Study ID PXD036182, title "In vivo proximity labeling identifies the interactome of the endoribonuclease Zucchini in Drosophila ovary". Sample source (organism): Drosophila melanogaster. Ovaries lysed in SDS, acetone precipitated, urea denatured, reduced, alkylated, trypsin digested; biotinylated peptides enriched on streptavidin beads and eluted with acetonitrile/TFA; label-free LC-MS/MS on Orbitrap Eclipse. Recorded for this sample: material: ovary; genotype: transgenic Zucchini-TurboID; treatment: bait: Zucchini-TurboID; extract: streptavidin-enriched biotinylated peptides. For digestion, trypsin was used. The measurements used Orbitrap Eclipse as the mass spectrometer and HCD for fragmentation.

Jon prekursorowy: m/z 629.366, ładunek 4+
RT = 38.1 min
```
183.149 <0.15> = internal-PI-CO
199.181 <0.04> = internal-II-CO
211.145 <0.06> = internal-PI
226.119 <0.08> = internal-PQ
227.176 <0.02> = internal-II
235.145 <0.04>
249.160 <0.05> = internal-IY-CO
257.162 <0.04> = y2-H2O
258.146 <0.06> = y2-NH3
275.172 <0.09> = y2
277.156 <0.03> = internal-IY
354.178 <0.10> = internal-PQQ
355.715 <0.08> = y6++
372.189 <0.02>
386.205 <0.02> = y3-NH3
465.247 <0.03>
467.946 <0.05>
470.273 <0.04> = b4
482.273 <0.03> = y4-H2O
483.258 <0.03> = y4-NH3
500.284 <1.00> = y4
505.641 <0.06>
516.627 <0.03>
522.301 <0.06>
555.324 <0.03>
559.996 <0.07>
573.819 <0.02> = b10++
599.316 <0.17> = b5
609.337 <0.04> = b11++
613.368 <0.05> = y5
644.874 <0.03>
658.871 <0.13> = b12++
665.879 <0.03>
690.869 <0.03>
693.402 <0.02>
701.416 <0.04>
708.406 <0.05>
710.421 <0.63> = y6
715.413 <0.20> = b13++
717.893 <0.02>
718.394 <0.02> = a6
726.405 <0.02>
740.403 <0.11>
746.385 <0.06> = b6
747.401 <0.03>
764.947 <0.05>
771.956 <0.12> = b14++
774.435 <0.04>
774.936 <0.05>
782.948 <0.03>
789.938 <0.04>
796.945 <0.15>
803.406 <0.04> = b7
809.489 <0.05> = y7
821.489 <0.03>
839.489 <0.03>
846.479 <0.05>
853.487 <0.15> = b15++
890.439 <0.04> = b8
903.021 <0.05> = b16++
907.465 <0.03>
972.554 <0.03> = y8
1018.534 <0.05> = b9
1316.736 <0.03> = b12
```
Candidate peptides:
1. AREIEFGSKKAVIIYVPIPQQK (almost certain)